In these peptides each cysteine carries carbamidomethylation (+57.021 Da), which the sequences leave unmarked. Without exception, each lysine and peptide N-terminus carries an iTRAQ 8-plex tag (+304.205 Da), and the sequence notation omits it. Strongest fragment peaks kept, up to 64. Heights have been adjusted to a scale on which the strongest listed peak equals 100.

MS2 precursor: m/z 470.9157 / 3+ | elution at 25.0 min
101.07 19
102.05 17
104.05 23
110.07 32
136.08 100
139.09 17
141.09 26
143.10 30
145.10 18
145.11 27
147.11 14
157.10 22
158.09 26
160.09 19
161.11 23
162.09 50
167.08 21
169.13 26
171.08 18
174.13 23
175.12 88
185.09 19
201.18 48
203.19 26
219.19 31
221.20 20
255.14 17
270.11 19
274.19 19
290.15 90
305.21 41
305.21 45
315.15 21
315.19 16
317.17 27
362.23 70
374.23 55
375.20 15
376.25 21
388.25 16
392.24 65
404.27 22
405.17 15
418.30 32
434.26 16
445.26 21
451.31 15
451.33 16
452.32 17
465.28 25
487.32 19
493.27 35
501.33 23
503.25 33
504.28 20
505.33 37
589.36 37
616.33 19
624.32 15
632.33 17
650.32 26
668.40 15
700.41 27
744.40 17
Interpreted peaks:
| m/z | ion |
|---|---|
| 102.05 | imm E |
| 104.05 | imm M |
| 158.09 | y1-NH3 |
| 175.12 | y1 |
| 274.19 | y2 |
| 305.21 | tag ion |
| 362.23 | b1 |
| 465.28 | a2 |
| 493.27 | b2 |
| 504.28 | y4 |
| 624.32 | b3 |
| 700.41 | y6 |
Rank 1: GMMSPVTEVR, 99%
Elemental formula: C52[13C]7H103N16[15N]O18S2
Calculated monoisotopic mass: 1409.7314 Da
Precursor mass error: -4.3 ppm
Matched intensity: 22%
Backbone bonds with an ion: 7 of 9
Protein: Ecm29 proteasome adaptor and scaffold (ECPAS, A0ABI7WG39)
Location: 1262-1271
Species: Felis catus

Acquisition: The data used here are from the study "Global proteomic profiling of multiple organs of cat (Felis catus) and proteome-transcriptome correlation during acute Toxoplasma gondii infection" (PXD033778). Organism(s): Felis catus. The sample: time: 7 days post-infection. Proteins were digested with trypsin. The instrument was TripleTOF 5600.